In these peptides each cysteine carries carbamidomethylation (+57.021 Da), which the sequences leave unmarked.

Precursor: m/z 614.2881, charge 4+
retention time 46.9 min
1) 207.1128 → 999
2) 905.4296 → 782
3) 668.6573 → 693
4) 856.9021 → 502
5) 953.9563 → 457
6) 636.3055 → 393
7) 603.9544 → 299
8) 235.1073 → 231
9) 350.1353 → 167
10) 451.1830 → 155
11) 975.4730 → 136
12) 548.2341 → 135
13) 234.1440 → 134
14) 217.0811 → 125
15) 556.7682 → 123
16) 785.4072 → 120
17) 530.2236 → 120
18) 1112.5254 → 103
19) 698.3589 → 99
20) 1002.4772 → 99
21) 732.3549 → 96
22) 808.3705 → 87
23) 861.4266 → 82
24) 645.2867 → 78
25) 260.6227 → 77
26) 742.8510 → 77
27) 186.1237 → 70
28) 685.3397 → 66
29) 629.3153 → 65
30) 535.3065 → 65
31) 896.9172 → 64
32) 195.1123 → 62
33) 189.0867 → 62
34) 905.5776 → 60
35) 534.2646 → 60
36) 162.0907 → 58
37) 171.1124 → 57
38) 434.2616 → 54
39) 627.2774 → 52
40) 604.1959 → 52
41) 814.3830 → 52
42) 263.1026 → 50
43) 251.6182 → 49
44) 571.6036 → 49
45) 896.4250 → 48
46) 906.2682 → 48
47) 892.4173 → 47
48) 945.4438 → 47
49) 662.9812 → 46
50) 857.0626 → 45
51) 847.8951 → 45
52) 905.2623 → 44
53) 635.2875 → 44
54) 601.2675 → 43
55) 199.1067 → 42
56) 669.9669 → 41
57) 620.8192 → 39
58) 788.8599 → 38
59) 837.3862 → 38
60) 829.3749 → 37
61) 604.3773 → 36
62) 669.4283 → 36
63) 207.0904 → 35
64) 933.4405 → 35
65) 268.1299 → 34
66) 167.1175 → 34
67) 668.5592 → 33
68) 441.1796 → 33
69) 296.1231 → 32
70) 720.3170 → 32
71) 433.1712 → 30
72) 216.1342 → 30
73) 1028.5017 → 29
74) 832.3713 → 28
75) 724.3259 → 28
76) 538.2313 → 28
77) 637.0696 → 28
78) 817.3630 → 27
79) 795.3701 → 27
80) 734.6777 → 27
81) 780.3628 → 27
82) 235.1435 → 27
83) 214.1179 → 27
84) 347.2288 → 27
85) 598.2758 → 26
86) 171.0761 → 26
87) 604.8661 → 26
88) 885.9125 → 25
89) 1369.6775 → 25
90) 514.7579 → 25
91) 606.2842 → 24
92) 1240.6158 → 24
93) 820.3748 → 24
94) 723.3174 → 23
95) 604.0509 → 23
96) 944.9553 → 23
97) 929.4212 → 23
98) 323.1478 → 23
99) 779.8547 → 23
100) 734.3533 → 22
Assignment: SFDTPPPPMDEKHNYYTSISK, probability 99%
Molecular formula: C110H160N26O36S | Monoisotopic mass: 2453.1209 Da | Cleavages seen: 18 of 20 | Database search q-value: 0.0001 | Species: Mus musculus | Observed mass: 2453.123 Da
Ions assigned:
| m/z | ion |
|---|---|
| 207.1128 | a(2) |
| 905.4296 | y(15)(2+) |
| 668.6573 | y(17)(3+) |
| 856.9021 | y(14)(2+) |
| 953.9563 | y(16)(2+) |
| 636.3055 | y(16)(3+) |
| 603.9544 | y(15)(3+) |
| 235.1073 | b(2) |
| 350.1353 | b(3) |
| 451.1830 | b(4) |
| 975.4730 | y(8) |
| 548.2341 | b(5) |
| 234.1440 | y(2) |
| 217.0811 | int. DT |
| 556.7682 | y(9)(2+) |
| 530.2236 | b(5)-H2O |
| 1112.5254 | y(9) |
| 698.3589 | y(6) |
| 1002.4772 | y(17)(2+) |
| 808.3705 | y(13)(2+) |
| 861.4266 | y(7) |
| 645.2867 | b(6) |
| 742.8510 | y(12)(2+) |
| 685.3397 | y(11)(2+) |
| 535.3065 | y(5) |
| 896.9172 | y(15)-NH3(2+) |
| 195.1123 | int. PP |
| 189.0867 | int. TS |
| 171.1124 | int. TP-CO |
| 434.2616 | y(4) |
| 627.2774 | b(6)-H2O |
| 263.1026 | int. FD |
| 571.6036 | y(14)(3+) |
| 896.4250 | y(15)-H2O(2+) |
| 945.4438 | y(16)-NH3(2+) |
| 847.8951 | y(14)-H2O(2+) |
| 635.2875 | int. PPPPMD |
| 601.2675 | int. PMDEK |
| 199.1067 | int. TP |
| 620.8192 | y(10)(2+) |
| 167.1175 | int. PP-CO |
| 441.1796 | int. NYY |
| 433.1712 | b(4)-H2O |
| 216.1342 | y(2)-H2O |
| 724.3259 | b(7)-H2O |
| 538.2313 | int. PPPMD |
| 347.2288 | y(3) |
| 171.0761 | int. TS-H2O |
| 1369.6775 | y(11) |
| 1240.6158 | y(10) |
| 944.9553 | y(16)-H2O(2+) |
| 734.3533 | y(12)-NH3(2+) |

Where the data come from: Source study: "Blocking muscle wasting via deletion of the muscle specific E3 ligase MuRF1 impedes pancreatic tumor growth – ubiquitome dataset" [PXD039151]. The sample under study is from Mus musculus. Tibialis anterior muscles pooled per group (3-6 mice), proteins extracted and trypsin digested, diGly (K-ε-GG) peptides enriched with the PTMScan Ubiquitin Remnant Motif kit, LC-MS/MS on Orbitrap Fusion Lumos. Conditions of this sample: material: tibialis anterior muscle (pooled); extract: diGly (K-ε-GG) ubiquitin remnant peptide enrichment. The proteins underwent trypsin digestion. Instrument: Orbitrap Fusion Lumos, HCD.